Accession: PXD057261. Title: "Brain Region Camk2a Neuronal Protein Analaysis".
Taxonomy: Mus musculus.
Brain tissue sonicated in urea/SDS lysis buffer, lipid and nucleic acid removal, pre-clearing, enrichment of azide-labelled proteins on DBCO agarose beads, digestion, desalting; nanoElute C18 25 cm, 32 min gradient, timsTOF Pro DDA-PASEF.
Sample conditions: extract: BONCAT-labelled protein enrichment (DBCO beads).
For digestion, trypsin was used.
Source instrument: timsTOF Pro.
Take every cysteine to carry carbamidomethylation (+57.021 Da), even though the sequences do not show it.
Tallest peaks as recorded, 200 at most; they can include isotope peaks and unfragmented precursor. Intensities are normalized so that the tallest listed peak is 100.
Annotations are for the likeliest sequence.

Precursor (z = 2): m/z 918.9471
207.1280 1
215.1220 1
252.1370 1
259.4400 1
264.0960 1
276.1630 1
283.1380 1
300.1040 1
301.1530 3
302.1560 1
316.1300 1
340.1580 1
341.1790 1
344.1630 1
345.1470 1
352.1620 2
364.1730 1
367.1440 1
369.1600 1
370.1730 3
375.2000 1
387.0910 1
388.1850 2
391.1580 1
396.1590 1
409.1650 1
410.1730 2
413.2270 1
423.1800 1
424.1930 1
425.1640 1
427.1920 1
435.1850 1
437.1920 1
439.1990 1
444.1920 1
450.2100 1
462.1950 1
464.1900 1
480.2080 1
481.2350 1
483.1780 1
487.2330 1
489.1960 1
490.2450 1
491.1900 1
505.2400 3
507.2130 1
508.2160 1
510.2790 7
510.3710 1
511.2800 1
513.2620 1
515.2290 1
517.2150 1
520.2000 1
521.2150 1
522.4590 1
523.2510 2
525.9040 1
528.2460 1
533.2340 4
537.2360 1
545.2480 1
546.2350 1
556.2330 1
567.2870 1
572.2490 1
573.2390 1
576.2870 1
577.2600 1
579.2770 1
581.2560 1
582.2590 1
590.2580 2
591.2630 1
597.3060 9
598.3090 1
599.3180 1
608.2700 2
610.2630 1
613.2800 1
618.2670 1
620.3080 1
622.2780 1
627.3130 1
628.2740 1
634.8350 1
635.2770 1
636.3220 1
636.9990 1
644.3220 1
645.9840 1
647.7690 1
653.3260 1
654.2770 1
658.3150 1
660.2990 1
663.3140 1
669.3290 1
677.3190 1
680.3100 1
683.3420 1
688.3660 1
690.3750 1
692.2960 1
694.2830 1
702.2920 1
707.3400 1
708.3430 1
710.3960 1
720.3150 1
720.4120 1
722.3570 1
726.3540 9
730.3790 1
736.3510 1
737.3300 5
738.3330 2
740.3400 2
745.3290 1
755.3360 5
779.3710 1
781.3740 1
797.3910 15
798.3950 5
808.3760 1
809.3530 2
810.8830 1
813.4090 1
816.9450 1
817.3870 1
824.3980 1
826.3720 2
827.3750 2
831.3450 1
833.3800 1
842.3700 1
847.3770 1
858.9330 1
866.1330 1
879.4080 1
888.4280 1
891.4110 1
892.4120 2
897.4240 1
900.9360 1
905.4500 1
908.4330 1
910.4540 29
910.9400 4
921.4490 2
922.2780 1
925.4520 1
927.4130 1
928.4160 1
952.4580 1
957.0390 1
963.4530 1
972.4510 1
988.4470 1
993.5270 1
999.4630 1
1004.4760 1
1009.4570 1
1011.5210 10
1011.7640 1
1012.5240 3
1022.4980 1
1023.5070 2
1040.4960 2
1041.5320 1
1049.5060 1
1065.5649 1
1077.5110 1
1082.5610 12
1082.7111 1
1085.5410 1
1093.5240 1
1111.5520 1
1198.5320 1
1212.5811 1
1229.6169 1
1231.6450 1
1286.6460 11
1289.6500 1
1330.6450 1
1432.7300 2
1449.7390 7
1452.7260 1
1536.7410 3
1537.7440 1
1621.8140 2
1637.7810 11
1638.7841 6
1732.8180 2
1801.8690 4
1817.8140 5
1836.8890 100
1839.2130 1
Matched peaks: 276.1630 y2, 413.2270 y3, 510.2790 y4, 597.3060 y5, 726.3540 y6, 797.3910 y7, 1011.5210 y9, 1082.5610 y10, 1229.6169 y11, 1286.6460 y12, 1449.7390 y13, 1536.7410 y14, 1637.7810 y15, 301.1530 b3, 388.1850 b4, 608.2700 b6, 755.3360 b7, 826.3720 b8, 927.4130 b9, 1040.4960 b10, 1111.5520 b11, 781.3740 b15^2+, 779.3710 y7-H2O, 993.5270 y9-H2O, 1212.5811 y11-NH3, 634.8350 y12-H2O^2+, 810.8830 y15-NH3^2+, 283.1380 b3-H2O, 370.1730 b4-H2O, 533.2340 b5-H2O, 590.2580 b6-H2O, 737.3300 b7-H2O, 808.3760 b8-H2O, 809.3530 b8-NH3, 1022.4980 b10-H2O, 1093.5240 b11-H2O, 1836.8890 precursor, 439.1990 internal YGFA, 480.2080 internal QTSY, 302.1560 b3 isotope, 511.2800 y4 isotope, 591.2630 b6-H2O isotope, 598.3090 y5 isotope, 599.3180 y5 2nd isotope, 738.3330 b7-H2O isotope, 798.3950 y7 isotope, 827.3750 b8 isotope, 928.4160 b9 isotope, 1012.5240 y9 isotope, 1537.7440 y14 isotope, 1638.7841 y15 isotope
Likeliest peptide: AQTSYGFATLAESPHTR (99%)
Formula: C80H121N23O27 | Calculated monoisotopic mass: 1835.8802 Da | Precursor error: -0.3 ppm | Share of listed intensity explained: 66% | Bonds covered: 14 of 16 | Neutral mass: 1835.880 Da | Residues the ladder does not order: A1-Q2, T16-R17